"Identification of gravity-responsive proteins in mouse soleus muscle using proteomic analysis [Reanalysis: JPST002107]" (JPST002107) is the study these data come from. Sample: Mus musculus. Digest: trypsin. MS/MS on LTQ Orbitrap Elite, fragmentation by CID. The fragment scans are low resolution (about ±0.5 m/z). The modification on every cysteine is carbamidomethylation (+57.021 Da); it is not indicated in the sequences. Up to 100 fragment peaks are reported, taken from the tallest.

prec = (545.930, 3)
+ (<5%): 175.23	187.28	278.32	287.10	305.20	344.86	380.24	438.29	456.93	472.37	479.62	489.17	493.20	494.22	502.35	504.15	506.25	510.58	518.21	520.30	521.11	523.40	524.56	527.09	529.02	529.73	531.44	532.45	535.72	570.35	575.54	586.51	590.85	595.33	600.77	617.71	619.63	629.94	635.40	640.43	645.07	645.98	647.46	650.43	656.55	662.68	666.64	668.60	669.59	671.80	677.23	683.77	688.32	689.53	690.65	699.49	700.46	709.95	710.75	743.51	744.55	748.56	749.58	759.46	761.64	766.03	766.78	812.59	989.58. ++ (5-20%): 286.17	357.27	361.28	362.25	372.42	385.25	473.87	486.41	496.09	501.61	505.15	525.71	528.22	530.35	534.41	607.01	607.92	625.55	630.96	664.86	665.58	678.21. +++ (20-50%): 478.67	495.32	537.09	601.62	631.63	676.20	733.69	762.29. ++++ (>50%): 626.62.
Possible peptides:
  LGDVYVN(+0.98)DAFGTAHR | leaning, 75%
Explained peaks: y1 (175.23); b3 (286.17); a4 (357.27); b4 (385.25); y9-H2O++ (486.41); y9++ (495.32); b5-H2O (530.35); b5-H2O iso1 (531.44); y11++ (626.62); b6 (647.46); y12++ (676.20); y6 (688.32); y13++ (733.69); y7 (759.46); b7 or y14++ (762.29); y9 (989.58)